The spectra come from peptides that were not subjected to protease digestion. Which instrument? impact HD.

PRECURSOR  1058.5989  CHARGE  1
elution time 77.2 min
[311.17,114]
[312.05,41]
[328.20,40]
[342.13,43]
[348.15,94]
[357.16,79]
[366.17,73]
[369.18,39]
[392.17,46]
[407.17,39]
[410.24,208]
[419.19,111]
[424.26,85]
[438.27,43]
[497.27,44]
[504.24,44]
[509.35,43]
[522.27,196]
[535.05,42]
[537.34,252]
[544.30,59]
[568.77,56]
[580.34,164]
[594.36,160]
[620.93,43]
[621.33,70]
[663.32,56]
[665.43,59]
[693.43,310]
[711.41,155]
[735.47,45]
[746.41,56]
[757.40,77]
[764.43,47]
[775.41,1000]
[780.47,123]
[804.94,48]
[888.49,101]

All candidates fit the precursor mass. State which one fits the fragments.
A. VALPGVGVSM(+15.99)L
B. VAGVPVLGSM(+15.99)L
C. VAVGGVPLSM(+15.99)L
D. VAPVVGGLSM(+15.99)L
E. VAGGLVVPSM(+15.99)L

Candidate A, VALPGVGVSM(+15.99)L. How many b and y ions match? 10 for A, 5 for B, 5 for C, 5 for D and 4 for E.

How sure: confident, 99%
Matched peaks:
311.17 internal PGVG
366.17 y3
410.24 internal PGVGV
438.27 b5
497.27 internal PGVGVS
504.24 y5-H2O
522.27 y5
537.34 b6
594.36 b7
621.33 y6
693.43 b8
711.41 y8-CH4SO
757.40 y8-H2O
775.41 y8
780.47 b9
888.49 y9